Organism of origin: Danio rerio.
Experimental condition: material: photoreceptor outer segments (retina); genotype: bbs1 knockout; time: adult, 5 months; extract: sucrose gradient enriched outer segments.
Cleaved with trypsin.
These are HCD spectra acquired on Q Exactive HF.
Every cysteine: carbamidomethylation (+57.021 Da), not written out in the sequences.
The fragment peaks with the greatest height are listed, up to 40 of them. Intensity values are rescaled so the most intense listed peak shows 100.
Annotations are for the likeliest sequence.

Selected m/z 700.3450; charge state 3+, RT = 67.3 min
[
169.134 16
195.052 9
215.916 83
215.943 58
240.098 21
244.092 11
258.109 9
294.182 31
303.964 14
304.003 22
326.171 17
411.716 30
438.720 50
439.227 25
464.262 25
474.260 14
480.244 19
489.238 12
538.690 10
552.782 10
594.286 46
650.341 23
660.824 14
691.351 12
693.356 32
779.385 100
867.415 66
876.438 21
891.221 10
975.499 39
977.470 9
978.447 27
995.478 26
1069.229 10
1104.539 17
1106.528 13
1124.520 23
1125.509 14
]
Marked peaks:
ion	m/z
y2+	294.182
y4+	480.244
y5+	594.286
y6+	693.356
y8+	867.415
y9+	995.478
y10+	1124.520
y12++	660.824
b4+	464.262
b5+	650.341
b6+	779.385
b7+	876.438
b7++	438.720
b8+	975.499
b9+	1104.539
b9++	552.782
y9-H2O+	977.470
y9-NH3+	978.447
y9-H2O++	489.238
y10-H2O+	1106.528
EQ-H2O internal	240.098
EQ internal	258.109
EPV internal	326.171
Interpretation: VNIHWEPVEQSSVNGEFK
Probability correct: 0.99
Mods: none
Molecular formula: C94H139N25O30
Error: +0.6 ppm
Matched intensity: 66%
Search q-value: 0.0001
Stretches of unproven order: V1-H4, G15-E16, F17-K18